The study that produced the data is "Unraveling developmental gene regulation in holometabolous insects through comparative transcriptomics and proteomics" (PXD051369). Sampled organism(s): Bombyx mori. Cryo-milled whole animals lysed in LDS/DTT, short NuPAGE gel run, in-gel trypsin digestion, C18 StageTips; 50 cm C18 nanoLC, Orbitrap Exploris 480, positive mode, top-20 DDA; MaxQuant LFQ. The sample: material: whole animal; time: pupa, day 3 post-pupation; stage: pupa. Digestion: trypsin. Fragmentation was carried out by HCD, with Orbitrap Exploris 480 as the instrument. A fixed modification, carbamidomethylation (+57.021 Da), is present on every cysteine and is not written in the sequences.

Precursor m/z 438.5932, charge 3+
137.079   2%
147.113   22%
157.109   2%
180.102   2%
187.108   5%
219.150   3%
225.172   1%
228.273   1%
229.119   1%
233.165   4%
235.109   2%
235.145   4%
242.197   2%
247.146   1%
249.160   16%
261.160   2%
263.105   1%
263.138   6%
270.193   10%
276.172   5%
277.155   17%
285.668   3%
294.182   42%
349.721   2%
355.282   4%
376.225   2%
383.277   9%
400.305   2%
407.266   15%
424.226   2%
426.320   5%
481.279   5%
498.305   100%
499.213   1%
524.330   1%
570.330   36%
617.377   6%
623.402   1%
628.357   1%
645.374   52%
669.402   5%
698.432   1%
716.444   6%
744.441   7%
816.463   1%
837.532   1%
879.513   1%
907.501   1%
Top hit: RLIDFVYLFK (99%)
Formula: C66H100N14O14
Mass error: +2.6 ppm
Share of listed intensity explained: 89%
Bonds covered: 8 of 9
Order taken from the database: R1-L2
What each peak is:
147.113 y1
294.182 y2
407.266 y3
570.330 y4
285.668 y4 2+
669.402 y5
816.463 y6
270.193 b2
383.277 b3
498.305 b4
645.374 b5
744.441 b6
907.501 b7
276.172 y2-H2O
277.155 y2-NH3
481.279 b4-NH3
242.197 a2
355.282 a3
617.377 a5
716.444 a6
879.513 a7
219.150 internal FV-CO
229.119 internal ID
233.165 internal LF-CO
235.109 internal DF-CO
235.145 internal VY-CO
247.146 internal FV
261.160 internal LF
263.105 internal DF
263.138 internal VY
376.225 internal VYL
424.226 internal YLF